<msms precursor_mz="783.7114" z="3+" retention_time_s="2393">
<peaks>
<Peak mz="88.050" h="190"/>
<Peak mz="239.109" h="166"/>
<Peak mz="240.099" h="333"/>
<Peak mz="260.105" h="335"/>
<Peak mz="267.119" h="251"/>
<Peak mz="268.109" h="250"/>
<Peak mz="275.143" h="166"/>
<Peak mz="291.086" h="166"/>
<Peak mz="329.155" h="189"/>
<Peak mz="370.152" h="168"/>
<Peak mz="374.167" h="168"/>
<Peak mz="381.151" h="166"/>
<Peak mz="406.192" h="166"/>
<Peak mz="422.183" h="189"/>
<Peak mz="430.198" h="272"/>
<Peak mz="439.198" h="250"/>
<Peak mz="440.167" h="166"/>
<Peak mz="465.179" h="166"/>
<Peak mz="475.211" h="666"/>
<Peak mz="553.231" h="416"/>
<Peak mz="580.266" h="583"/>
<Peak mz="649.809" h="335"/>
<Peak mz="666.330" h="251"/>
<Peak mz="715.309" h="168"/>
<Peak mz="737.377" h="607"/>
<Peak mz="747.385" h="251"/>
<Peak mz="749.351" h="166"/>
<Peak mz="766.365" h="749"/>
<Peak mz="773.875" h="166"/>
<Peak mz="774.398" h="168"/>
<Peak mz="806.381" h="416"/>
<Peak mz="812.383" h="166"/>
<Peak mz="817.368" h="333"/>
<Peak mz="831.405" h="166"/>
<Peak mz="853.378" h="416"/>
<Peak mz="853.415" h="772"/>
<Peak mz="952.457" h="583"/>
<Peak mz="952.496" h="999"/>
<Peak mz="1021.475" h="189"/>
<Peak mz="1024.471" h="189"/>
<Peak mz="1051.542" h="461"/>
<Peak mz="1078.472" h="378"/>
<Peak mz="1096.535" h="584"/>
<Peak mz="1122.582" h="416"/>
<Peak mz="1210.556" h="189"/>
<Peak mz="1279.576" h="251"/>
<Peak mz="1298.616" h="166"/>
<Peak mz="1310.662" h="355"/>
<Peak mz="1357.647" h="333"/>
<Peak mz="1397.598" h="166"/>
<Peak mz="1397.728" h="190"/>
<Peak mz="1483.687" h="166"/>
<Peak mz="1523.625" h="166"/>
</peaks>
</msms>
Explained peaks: 406.19 [y4] | 439.20 [b4] | 475.21 [y5-H2O] | 553.23 [b5] | 580.27 [y6] | 649.81 [b13++] | 666.33 [b6] | 737.38 [b7] | 749.35 [y8-NH3] | 766.37 [y8] | 806.38 [b8-H2O] | 853.38 [y9] | 952.46 [y10] | 1021.48 [b10-H2O] | 1051.54 [y11] | 1078.47 [b11-H2O] | 1122.58 [y12] | 1298.62 [b13] | 1310.66 [y14]
Top candidate: ATHENIASSQGMAVVSSVSSDGSK
Certainty: good
Alternatives: n/a
Mods: none
Elemental formula: C94H157N29O39S
Theoretical neutral mass: 2348.0914 Da
Error: +8.9 ppm
Matched intensity: 46%
Bond coverage: 12 of 23
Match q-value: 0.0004
Source protein: Tol-Pal system protein TolB (tolB, O25751)
Protein positions: 220-243
Species: Helicobacter pylori
Neutral mass: 2348.112 Da
Stretches of unproven order: A1-E4, S8-Q10, G11-M12, S17-V18, D21-K24

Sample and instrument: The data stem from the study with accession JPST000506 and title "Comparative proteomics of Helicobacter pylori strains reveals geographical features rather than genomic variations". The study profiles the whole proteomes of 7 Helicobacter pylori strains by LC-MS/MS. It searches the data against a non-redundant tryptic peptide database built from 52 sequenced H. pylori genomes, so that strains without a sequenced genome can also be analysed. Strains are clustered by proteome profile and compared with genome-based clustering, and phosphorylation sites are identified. Recorded for this sample: organism: Helicobacter pylori. Proteolytic enzyme: trypsin.